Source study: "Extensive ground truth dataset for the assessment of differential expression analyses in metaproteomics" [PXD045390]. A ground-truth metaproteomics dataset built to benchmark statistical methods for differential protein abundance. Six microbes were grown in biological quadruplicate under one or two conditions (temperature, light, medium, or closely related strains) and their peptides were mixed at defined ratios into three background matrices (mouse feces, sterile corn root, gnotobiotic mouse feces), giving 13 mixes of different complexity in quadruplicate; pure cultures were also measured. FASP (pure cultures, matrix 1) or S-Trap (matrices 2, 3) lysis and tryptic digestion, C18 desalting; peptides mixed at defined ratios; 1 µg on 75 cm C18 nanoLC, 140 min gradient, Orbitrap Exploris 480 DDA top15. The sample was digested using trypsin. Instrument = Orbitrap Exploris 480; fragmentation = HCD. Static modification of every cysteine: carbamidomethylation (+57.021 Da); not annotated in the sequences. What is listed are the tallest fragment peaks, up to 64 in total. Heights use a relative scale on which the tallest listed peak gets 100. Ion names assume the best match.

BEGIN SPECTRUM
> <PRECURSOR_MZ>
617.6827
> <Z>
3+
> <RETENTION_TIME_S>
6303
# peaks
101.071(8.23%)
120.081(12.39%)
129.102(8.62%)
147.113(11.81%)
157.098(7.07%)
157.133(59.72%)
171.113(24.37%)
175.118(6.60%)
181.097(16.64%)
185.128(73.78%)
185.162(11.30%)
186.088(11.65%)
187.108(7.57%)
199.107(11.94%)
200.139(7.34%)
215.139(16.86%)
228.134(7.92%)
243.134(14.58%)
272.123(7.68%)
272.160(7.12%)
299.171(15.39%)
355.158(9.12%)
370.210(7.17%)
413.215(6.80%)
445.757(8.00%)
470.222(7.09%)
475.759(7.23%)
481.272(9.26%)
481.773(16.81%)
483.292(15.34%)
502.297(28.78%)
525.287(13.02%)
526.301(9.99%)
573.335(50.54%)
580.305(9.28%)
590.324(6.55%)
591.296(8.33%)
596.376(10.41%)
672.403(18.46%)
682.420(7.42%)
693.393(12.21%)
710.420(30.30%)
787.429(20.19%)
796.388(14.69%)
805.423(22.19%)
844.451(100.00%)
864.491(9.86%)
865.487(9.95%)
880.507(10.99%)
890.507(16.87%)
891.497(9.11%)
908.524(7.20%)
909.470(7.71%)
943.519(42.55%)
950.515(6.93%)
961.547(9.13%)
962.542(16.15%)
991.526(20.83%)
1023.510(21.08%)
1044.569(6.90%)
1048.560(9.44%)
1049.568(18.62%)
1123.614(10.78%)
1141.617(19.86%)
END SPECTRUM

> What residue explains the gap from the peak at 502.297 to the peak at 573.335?
The peaks are 71.038 apart, matching alanine (A) with residue mass 71.037.

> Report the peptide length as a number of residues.
The peptide has 19 residues.

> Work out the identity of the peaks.
147.113 [y1+ +K], 502.297 [y5+], 573.335 [y6+ +A], 672.403 [y7+ +V], 787.429 [y8+ +D], 844.451 [y9+ +G], 943.519 [y10+ +V], 1044.569 [y11+ +T], 1141.617 [y12+ +P], 185.128 [b2+ +IA], 483.292 [b5+ +IGQ], 596.376 [b6+ +L], 710.420 [b7+ +N], 908.524 [b9+ +PT], 129.102 [y1-H2O+], 200.139 [y2-H2O+], 1123.614 [y12-H2O+], 693.393 [b7-NH3+], 890.507 [b9-H2O+], 891.497 [b9-NH3+], 157.133 [a2+], 682.420 [a7+], 157.098 [internal-VG], 171.113 [internal-IG], 181.097 [internal-PT-H2O], 186.088 [internal-GQ], 199.107 [internal-PT], 228.134 [internal-LN], 272.123 [internal-VGD], 299.171 [internal-IGQ], 370.210 [internal-AIGQ], 413.215 [internal-GQLN], 470.222 [internal-PTVGD], 101.071 [immonium Q]

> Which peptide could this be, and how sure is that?
1. IAIGQLNPTVGDVAGNLAK (prob. 0.99)

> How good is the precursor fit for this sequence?
theoretical_mz=617.6827; error=+0.1 ppm.

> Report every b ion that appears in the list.
b2, b5, b6, b7 and b9.

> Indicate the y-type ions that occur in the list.
y1, y5, y6, y7, y8, y9, y10, y11 and y12.

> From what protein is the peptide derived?
Glutamine-dependent NAD(+) synthetase (nadE1, Q1MFU6, Rhizobium johnstonii), residues 13 to 31 (not unique: other genes encoding it, 2).